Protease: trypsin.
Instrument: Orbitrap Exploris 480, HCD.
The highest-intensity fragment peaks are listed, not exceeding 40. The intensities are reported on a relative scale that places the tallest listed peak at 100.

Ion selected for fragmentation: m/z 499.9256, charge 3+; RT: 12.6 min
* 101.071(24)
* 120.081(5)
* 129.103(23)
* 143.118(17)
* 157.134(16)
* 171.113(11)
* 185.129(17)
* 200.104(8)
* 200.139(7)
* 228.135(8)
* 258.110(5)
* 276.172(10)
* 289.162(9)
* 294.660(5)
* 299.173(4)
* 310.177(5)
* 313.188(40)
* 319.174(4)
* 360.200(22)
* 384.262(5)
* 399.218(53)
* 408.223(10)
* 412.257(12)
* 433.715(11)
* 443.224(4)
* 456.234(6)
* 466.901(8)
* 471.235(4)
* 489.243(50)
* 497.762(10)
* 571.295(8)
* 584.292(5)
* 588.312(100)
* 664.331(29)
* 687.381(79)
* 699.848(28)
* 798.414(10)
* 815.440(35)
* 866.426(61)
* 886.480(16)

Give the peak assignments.
319.174 = y3, 456.234 = y4, 584.292 = y6, 866.426 = y9, 433.715 = y9^2, 497.762 = y10^2, 571.295 = y11^2, 664.331 = y13^2, 443.224 = y13^3, 699.848 = y14^2, 466.901 = y14^3, 171.113 = b2, 228.135 = b3, 143.118 = a2, 200.139 = a3, 200.104 = AGA internal, 258.110 = AGE internal, 120.081 = F immonium

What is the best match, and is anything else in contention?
{"VAGEFKPNAGAHSGR": "99%"}